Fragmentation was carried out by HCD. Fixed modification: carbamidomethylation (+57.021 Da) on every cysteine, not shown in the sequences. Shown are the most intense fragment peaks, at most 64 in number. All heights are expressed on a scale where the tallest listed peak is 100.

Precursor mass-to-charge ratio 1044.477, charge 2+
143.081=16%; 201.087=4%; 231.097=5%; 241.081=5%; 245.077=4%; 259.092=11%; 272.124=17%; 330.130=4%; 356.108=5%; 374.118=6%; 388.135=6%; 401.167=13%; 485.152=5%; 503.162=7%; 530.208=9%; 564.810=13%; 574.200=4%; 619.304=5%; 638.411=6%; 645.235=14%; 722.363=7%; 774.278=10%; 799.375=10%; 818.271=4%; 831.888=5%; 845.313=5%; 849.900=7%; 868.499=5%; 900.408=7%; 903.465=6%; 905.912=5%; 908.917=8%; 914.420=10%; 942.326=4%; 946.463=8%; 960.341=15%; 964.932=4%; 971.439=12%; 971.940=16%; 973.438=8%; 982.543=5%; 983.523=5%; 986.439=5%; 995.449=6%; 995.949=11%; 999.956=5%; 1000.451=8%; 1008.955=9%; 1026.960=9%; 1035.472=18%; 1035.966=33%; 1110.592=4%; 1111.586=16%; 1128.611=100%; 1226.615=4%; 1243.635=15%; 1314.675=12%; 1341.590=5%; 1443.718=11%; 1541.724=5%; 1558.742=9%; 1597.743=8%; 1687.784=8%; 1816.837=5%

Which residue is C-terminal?
A (alanine).

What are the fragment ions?
619.304 y6
903.465 y8
1128.611 y10
564.810 y10 2+
1243.635 y11
1314.675 y12
1443.718 y13
722.363 y13 2+
1558.742 y14
1687.784 y15
1816.837 y16
908.917 y16 2+
973.438 y17 2+
1008.955 y18 2+
143.081 b2
272.124 b3
401.167 b4
530.208 b5
645.235 b6
774.278 b7
845.313 b8
960.341 b9
1341.590 b12
1597.743 b14
799.375 b14 2+
849.900 b15 2+
914.420 b16 2+
971.439 b17 2+
999.956 b18 2+
1110.592 y10-H2O
1111.586 y10-NH3
1226.615 y11-NH3
1541.724 y14-NH3
900.408 y16-NH3 2+
964.932 y17-NH3 2+
1000.451 y18-NH3 2+
942.326 b9-H2O
905.912 b16-NH3 2+
1035.472 p-H2O 2+
1035.966 p-NH3 2+
201.087 AE internal
231.097 TE internal
241.081 EE-H2O internal
245.077 ED internal
259.092 EE internal
330.130 AEE internal
356.108 EED-H2O internal
374.118 EED internal
388.135 EEE internal
503.162 EEED internal
638.411 PKRQK internal
971.940 b17 2+ isotope

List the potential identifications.
1. AAEEEDEADPKRQKTENGA (confidence 0.99)

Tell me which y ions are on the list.
y6, y8, y10, y11, y12, y13, y14, y15, y16, y17 and y18.

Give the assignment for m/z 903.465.
Ion y8 is the peak at m/z 903.465: the last 8 residues (RQKTENGA), charge 1+.

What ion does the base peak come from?
m/z 1128.611 = y10; the last 10 residues (PKRQKTENGA), charge 1+.

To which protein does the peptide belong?
Parathymosin (PTMS, P20962), residues 82 to 100.